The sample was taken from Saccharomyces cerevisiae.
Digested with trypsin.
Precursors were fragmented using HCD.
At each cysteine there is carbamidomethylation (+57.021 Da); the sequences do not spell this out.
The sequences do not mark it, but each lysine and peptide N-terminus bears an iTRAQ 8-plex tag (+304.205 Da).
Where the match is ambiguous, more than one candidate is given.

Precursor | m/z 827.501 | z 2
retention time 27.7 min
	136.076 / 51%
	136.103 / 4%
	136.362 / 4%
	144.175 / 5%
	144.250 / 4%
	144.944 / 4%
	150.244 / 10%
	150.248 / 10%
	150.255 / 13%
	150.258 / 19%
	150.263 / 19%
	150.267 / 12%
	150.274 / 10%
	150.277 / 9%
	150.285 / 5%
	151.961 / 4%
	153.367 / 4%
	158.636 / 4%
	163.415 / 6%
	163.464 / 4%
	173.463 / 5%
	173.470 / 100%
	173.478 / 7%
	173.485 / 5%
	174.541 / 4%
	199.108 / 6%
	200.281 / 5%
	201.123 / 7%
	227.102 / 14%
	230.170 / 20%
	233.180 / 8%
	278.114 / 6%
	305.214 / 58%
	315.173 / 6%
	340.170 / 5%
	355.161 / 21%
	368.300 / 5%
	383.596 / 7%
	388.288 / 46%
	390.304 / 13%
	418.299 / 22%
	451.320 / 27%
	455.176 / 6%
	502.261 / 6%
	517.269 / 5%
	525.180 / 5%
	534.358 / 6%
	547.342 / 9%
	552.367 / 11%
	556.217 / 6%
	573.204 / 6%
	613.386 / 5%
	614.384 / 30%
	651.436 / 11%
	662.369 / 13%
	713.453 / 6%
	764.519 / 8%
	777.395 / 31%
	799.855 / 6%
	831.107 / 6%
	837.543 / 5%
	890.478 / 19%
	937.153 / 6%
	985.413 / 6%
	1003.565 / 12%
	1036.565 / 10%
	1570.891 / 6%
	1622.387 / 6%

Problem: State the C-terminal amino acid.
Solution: Residue: lysine (K).

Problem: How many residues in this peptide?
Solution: 9 amino acid residues.

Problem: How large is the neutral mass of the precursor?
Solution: 1652.987 Da, where the mass equals 2 times (m/z − 1.00728).

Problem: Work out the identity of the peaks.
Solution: 451.32 -> y1, 552.37 -> y2, 651.44 -> y3, 764.52 -> y4, 418.30 -> b1, 547.34 -> b2, 662.37 -> b3, 777.40 -> b4, 890.48 -> b5, 1003.57 -> b6, 534.36 -> y2-H2O, 390.30 -> a1, 305.21 -> tag ion

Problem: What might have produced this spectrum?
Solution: {"IEDDILVTK": 0.99}

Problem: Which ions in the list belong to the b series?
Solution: b1, b2, b3, b4, b5 and b6.